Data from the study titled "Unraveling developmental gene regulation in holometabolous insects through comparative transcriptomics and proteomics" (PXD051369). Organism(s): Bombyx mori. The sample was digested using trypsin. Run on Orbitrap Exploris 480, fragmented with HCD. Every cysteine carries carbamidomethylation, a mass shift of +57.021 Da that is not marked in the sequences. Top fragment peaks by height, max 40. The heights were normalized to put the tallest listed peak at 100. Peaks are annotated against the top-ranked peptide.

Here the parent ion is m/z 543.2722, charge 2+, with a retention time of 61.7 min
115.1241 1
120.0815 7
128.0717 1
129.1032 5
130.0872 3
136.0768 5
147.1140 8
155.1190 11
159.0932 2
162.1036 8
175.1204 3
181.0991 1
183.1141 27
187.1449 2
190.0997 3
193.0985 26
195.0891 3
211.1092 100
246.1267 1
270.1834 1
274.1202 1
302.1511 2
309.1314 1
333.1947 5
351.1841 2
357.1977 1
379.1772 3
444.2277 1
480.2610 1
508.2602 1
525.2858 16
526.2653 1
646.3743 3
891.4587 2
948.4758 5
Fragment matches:
- y1, 175.1204
- y5, 646.3743
- y7, 891.4587
- y8, 948.4758
- b2, 195.0891
- b3, 309.1314
- immonium F, 120.0815
Leading candidate: HGNMPFNLR, probability 0.90
Modified residues: none
Matched intensity: 9%
Backbone bonds with an ion: 5 of 8
Protein match: Peptidase M24 domain-containing protein (101746307, A0A8R2AWE7)
Protein positions: 268-276
Observed mass: 1084.530 Da
Residues the ladder does not order: P5-L8